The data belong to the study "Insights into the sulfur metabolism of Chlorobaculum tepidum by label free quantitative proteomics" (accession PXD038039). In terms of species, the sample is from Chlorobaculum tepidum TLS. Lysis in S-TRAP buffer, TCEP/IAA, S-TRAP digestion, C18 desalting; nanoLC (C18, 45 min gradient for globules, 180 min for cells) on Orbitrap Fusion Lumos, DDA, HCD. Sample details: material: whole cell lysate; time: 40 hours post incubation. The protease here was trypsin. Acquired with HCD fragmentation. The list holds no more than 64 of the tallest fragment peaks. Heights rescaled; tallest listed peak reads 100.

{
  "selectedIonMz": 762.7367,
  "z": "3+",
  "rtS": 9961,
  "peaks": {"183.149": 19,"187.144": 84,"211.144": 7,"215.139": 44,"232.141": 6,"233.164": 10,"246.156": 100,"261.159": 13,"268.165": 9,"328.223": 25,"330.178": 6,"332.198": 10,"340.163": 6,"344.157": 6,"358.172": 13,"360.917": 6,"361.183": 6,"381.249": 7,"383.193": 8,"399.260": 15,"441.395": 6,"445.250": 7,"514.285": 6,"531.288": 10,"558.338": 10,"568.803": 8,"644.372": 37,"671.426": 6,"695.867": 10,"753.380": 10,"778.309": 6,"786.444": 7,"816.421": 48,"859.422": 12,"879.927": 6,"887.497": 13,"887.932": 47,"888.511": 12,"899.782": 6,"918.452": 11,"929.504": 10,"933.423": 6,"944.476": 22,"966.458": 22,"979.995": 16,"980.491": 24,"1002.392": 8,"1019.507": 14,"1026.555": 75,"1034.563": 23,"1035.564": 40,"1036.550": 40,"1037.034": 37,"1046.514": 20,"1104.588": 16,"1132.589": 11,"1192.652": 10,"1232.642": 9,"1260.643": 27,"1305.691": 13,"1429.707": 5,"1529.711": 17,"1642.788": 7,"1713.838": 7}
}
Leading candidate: TILALGPDDTIQPIGDLAVDAR with a sodium ion in place of a proton (+21.982 Da); the site is not settled - 90%
Organism: Chlorobaculum tepidum; Precursor neutral mass: 2285.188 Da
Ions assigned:
| m/z | ion |
|---|---|
| 183.149 | int PI-28 |
| 187.144 | a2 |
| 211.144 | int PI |
| 215.139 | b2 |
| 246.156 | y2 |
| 268.165 | int LGP |
| 328.223 | b3 |
| 344.157 | y3-17 |
| 361.183 | y3 |
| 381.249 | b4-18 |
| 383.193 | int LGPD |
| 399.260 | b4 |
| 531.288 | y5 |
| 568.803 | y11-18^2 |
| 644.372 | y6 |
| 753.380 | y14^2 |
| 816.421 | y8 |
| 859.422 | y16^2 |
| 887.932 | y17^2 |
| 918.452 | b9 |
| 929.504 | y9 |
| 944.476 | y18^2 |
| 979.995 | y19^2 |
| 980.491 | y19^2 isotope |
| 1019.507 | b10 |
| 1026.555 | y10 |
| 1104.588 | a11 |
| 1132.589 | b11 |
| 1232.642 | a12 |
| 1260.643 | b12 |